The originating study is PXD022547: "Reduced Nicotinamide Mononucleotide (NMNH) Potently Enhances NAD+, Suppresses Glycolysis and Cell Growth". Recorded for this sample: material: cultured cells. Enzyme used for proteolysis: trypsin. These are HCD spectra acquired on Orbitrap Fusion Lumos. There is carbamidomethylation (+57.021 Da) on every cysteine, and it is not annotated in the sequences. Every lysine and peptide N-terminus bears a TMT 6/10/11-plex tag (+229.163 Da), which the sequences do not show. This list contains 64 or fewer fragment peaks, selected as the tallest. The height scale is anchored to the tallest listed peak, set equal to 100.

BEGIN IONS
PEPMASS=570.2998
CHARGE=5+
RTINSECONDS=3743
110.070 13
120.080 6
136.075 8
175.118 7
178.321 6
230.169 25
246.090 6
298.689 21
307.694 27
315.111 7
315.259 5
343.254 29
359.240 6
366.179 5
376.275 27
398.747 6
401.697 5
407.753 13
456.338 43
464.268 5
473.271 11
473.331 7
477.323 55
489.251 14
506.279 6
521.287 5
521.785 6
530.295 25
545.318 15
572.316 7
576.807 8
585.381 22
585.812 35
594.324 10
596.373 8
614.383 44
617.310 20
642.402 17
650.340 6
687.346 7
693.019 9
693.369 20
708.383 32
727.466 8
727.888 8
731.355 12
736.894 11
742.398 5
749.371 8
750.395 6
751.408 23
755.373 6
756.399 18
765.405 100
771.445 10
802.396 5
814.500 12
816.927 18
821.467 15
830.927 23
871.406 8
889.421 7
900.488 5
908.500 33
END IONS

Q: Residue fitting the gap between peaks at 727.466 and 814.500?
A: Observed difference: 87.034. Matching residue: serine (S). Residue mass: 87.032.

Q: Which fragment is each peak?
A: 376.275 (y1 +K), 477.323 (y2 +T), 614.383 (y3 +H), 307.694 (y3++), 727.466 (y4 +I), 814.500 (y5 +S), 407.753 (y5++), 473.271 (y6++ +M), 530.295 (y7++ +N), 594.324 (y8++ +Q), 693.019 (y16+++), 343.254 (b1 +L), 456.338 (b2 +L), 585.381 (b3 +E), 642.402 (b4 +G), 771.445 (b5 +E), 900.488 (b6 +E), 572.316 (b8++ +SR), 736.894 (b11++ +LES), 765.405 (b12++ +G), 830.927 (b13++ +M), 596.373 (y3-H2O), 298.689 (y3-H2O++), 398.747 (y5-H2O++), 464.268 (y6-H2O++), 521.287 (y7-H2O++), 521.785 (y7-NH3++), 585.812 (y8-NH3++), 727.888 (b11-H2O++), 756.399 (b12-H2O++), 315.259 (a1), 246.090 (internal NM), 110.070 (H immonium), 230.169 (whole tag)

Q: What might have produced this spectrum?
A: LLEGEESRLESGMQNMSIHTK
ID confidence: very strong, 99%

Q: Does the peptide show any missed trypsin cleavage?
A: The count is 1, after R8.

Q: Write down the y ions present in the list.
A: y1, y2, y3, y4, y5, y6, y7, y8 and y16.